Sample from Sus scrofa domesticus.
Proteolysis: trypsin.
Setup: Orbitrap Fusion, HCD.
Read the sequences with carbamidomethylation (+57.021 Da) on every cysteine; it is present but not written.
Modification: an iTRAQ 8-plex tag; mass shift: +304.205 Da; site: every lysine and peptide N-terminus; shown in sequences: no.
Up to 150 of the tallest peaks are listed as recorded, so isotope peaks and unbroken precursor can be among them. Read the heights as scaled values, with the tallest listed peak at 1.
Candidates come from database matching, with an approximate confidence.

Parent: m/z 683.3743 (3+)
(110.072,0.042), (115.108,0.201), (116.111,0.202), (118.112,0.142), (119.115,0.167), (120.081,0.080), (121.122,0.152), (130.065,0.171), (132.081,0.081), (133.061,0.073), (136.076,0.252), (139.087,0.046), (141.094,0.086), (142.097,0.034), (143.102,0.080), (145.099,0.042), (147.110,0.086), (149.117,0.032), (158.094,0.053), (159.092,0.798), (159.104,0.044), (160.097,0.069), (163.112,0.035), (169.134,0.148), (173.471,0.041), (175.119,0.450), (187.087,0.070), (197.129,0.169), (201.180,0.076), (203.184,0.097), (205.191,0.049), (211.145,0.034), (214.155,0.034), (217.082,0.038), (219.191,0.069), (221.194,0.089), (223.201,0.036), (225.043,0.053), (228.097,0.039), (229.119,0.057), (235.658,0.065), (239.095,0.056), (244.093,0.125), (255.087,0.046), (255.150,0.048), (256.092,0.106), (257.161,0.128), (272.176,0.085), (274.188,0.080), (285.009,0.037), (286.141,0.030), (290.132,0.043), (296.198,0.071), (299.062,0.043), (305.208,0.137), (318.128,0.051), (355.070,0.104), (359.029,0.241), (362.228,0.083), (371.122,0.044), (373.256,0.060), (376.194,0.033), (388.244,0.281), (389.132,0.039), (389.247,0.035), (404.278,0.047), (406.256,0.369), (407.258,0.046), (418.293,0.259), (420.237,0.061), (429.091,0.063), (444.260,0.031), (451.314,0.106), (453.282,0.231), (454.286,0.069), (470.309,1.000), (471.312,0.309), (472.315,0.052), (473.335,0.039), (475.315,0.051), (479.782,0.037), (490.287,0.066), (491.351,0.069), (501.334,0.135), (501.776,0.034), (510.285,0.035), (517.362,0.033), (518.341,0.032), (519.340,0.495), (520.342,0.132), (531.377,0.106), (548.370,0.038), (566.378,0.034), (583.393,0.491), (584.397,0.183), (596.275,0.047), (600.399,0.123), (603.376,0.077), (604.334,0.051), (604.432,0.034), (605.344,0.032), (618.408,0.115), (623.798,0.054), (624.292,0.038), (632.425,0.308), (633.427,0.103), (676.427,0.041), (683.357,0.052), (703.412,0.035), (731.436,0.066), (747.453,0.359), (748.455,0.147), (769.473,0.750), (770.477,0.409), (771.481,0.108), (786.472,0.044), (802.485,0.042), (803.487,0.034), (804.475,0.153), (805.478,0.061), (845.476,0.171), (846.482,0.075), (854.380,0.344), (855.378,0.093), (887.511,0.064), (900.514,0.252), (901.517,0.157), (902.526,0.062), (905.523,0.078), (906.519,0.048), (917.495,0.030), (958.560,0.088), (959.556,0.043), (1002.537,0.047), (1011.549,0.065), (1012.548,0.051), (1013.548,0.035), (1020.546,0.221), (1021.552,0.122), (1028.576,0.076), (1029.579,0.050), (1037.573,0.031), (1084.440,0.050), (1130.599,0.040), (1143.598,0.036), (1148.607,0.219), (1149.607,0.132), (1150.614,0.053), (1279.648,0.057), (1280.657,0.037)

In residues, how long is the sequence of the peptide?
It contains 15 residues.

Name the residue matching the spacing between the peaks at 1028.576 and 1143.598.
Gap of 115.022 observed, consistent with residue mass 115.027 for aspartate (D).

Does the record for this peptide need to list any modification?
The answer is no.

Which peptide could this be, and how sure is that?
TILDGTDQMWLPVVR
ID confidence: near certain, 99%

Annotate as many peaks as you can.
- 115.108: tag reporter
- 116.111: tag reporter
- 118.112: tag reporter
- 119.115: tag reporter
- 121.122: tag reporter
- 158.094: y(1)-NH3
- 159.092: imm W
- 160.097: imm W iso1
- 169.134: PV-CO internal
- 175.119: y(1)
- 197.129: PV internal
- 211.145: LP internal
- 217.082: TD internal
- 229.119: LD internal
- 235.658: y(4)++
- 244.093: DQ internal
- 257.161: y(2)-NH3
- 274.188: y(2)
- 286.141: LDG internal
- 290.132: MW-CO internal
- 296.198: PVV internal
- 318.128: MW internal
- 373.256: y(3)
- 389.132: DGTD internal
- 406.256: b(1)
- 407.258: b(1) iso1
- 453.282: y(4)-NH3
- 454.286: y(4)-NH3 iso1
- 470.309: y(4)
- 471.312: y(4) iso1
- 472.315: y(4) iso2
- 491.351: a(2)
- 501.334: b(2)-H2O
- 519.340: b(2)
- 520.342: b(2) iso1
- 583.393: y(5)
- 584.397: y(5) iso1
- 604.432: a(3)
- 632.425: b(3)
- 633.427: b(3) iso1
- 747.453: b(4)
- 748.455: b(4) iso1
- 769.473: y(6)
- 770.477: y(6) iso1
- 771.481: y(6) iso2
- 786.472: b(5)-H2O
- 804.475: b(5)
- 805.478: b(5) iso1
- 887.511: b(6)-H2O
- 900.514: y(7)
- 901.517: y(7) iso1
- 902.526: y(7) iso2
- 905.523: b(6)
- 906.519: b(6) iso1
- 1002.537: b(7)-H2O
- 1011.549: y(8)-NH3
- 1012.548: y(8)-NH3 iso1
- 1013.548: y(8)-NH3 iso2
- 1020.546: b(7)
- 1021.552: b(7) iso1
- 1028.576: y(8)
- 1029.579: y(8) iso1
- 1130.599: b(8)-H2O
- 1143.598: y(9)
- 1148.607: b(8)
- 1149.607: b(8) iso1
- 1150.614: b(8) iso2
- 1279.648: b(9)
- 1280.657: b(9) iso1

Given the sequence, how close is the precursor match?
Against the calculated m/z of 683.3766, the error is -3.3 ppm.